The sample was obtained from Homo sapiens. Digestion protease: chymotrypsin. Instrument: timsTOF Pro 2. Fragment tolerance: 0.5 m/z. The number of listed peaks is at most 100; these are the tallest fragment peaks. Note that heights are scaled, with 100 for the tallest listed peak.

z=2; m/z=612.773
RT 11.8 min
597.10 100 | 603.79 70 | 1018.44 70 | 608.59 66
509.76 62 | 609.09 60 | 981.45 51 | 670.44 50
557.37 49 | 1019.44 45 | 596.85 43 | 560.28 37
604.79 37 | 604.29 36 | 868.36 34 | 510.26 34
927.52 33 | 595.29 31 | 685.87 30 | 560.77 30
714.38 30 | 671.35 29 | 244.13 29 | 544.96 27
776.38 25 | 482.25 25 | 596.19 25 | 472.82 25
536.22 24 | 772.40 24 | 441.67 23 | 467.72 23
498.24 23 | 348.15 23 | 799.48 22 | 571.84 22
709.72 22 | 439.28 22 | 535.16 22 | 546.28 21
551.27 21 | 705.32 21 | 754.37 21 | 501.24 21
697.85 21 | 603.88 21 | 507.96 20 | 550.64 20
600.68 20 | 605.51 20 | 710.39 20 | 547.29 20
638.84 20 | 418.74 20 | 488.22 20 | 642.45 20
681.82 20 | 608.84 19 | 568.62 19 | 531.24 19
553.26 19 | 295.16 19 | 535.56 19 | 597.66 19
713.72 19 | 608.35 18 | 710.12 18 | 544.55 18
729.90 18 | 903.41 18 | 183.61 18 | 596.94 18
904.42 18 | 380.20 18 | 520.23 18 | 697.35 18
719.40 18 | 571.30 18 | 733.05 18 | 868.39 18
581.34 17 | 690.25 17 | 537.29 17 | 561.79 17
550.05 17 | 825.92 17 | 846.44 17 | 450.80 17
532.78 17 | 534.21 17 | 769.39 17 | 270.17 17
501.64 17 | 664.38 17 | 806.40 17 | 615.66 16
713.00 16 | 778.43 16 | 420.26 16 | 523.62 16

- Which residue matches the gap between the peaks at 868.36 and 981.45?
  The gap amounts to 113.09; the matching residue is leucine or isoleucine (L/I) at residue mass 113.08.

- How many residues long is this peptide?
  Residue count: 11.

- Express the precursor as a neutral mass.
  1223.531 Da; that is (m/z − 1.00728) times 2.

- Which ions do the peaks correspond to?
  y8	868.36
y9 +L	981.45
b2 +NE	244.13
b7	772.40
b8 +M	903.41
b9 +D	1018.44
b9++	509.76
b10++ +T	560.28
y5-H2O	536.22
b7-H2O	754.37
prec-H2O++	603.79
b9 M+1	1019.44

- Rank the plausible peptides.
  NELKGETMDTS
Certainty: secure

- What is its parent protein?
  RuvB-like 2 (RUVBL2, Q9Y230), residues 453 to 463.

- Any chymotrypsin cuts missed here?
  1 (after L3).